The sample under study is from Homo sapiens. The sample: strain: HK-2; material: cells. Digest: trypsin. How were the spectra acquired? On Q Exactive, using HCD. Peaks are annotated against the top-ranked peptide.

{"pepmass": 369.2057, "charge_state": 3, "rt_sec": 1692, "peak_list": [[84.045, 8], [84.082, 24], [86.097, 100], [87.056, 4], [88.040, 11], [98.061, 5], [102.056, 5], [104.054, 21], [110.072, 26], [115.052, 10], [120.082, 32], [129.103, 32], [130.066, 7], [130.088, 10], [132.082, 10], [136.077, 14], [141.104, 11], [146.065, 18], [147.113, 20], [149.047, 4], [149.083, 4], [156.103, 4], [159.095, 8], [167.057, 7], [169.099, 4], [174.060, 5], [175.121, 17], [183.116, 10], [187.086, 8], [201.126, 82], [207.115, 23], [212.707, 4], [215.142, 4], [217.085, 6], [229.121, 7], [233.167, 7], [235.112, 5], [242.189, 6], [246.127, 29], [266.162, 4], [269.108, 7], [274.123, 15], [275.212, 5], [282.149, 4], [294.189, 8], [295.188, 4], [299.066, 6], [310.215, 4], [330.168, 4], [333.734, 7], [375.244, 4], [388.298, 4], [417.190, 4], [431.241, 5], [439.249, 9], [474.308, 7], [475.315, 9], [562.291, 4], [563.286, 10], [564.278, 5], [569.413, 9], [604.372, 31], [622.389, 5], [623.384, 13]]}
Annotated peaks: 147.113 y1 +K, 275.212 y2 +K, 388.298 y3 +L, 604.372 y5 +SE, 439.249 y7++ +SW, 229.121 b2 +DL, 129.103 y1-H2O, 130.088 y1-NH3, 88.040 a1, 201.126 a2, 330.168 internal-SEL, 84.045 immonium E-H2O, 84.082 immonium K-NH3, 86.097 immonium L/I, 102.056 immonium E, 159.095 immonium W
Putative peptide: DLSWSELKK 70% or none of these 30%
Measured neutral mass: 1104.595 Da